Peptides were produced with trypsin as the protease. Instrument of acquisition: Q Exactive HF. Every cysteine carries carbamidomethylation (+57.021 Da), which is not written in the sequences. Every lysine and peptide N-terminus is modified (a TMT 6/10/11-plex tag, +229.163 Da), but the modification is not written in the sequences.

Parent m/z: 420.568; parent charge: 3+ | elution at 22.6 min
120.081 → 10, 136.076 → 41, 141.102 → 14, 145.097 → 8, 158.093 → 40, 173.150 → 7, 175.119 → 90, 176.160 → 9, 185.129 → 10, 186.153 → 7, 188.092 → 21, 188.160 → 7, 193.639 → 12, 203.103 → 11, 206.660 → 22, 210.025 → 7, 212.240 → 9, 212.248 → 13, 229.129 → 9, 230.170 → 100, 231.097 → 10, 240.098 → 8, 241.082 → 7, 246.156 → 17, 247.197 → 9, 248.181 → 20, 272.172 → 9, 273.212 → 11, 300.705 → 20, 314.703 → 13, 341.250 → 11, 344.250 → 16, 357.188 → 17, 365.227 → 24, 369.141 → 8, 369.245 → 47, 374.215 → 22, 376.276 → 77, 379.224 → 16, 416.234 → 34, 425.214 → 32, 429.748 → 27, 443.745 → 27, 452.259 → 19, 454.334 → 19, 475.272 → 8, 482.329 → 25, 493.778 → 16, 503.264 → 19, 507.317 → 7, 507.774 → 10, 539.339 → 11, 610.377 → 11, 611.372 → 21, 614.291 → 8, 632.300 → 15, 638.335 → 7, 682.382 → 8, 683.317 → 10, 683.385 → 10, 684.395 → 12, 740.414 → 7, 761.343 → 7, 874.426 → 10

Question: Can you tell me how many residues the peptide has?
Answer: Its length is 8 residues.

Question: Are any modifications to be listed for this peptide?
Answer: No modification to report.

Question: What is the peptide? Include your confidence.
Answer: RLEEEQAR
P(correct): 99%
Runners-up: none in contention

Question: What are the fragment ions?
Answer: [(158.093, "y1-NH3"), (175.119, "y1"), (193.639, "b1^2"), (229.129, "y2-NH3"), (230.170, "intact tag"), (246.156, "y2"), (314.703, "b3^2"), (357.188, "y3-NH3"), (374.215, "y3"), (379.224, "b4^2"), (443.745, "b5^2"), (482.329, "b2-NH3"), (507.774, "b6^2"), (611.372, "b3-NH3"), (614.291, "y5-H2O"), (632.300, "y5"), (740.414, "b4-NH3"), (761.343, "y6"), (874.426, "y7")]